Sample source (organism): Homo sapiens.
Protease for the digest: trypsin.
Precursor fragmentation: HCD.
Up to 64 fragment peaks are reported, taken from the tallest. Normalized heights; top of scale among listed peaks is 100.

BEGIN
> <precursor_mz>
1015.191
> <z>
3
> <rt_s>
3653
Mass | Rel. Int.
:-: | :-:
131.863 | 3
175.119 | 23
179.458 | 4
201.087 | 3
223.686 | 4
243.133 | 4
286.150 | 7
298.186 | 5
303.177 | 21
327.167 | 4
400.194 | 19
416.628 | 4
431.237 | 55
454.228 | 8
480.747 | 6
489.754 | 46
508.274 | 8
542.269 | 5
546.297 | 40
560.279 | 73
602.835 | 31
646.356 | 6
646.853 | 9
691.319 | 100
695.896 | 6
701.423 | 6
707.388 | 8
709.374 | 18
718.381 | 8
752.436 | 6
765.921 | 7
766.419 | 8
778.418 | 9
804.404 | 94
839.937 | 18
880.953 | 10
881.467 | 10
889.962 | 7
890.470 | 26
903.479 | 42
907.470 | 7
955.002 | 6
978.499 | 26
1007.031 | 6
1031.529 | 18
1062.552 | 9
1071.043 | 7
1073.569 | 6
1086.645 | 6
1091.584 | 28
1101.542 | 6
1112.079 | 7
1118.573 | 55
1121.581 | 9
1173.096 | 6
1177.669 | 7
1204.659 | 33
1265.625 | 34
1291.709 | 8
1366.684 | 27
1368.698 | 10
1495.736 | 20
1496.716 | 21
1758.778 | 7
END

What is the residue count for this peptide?
Peptide length = 27 residues.

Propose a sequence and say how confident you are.
ERNPPLAEALLSGSLETFSQVLMEQQR (prob. 99%)

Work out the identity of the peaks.
175.119 y(1), 201.087 internal AE, 243.133 internal LE, 286.150 b(2), 303.177 y(2), 400.194 b(3), 431.237 y(3), 454.228 b(8)++, 480.747 b(9)-H2O++, 489.754 b(9)++, 508.274 internal PPLAE, 542.269 y(4)-H2O, 546.297 b(10)++, 560.279 y(4), 602.835 b(11)++, 646.356 b(12)++, 646.853 b(12)++ isotope, 691.319 y(5), 707.388 b(6), 709.374 b(14)-H2O++, 718.381 b(14)++, 765.921 b(15)-H2O++, 766.419 b(15)-NH3++, 778.418 b(7), 804.404 y(6), 880.953 b(17)-H2O++, 881.467 b(17)-NH3++, 889.962 b(17)++, 903.479 y(7), 907.470 b(8), 955.002 b(18)-NH3++, 978.499 b(9), 1007.031 b(19)++, 1031.529 y(8), 1062.552 b(20)-NH3++, 1071.043 b(20)++, 1073.569 b(10)-H2O, 1091.584 b(10), 1101.542 y(9)-NH3, 1112.079 b(21)-NH3++, 1118.573 y(9), 1204.659 b(11), 1265.625 y(10), 1291.709 b(12), 1366.684 y(11), 1495.736 y(12)

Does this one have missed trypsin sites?
1 missed, following R2.

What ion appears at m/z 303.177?
For m/z 303.177, the assignment is y(2): the last 2 residues (QR), charge 1+.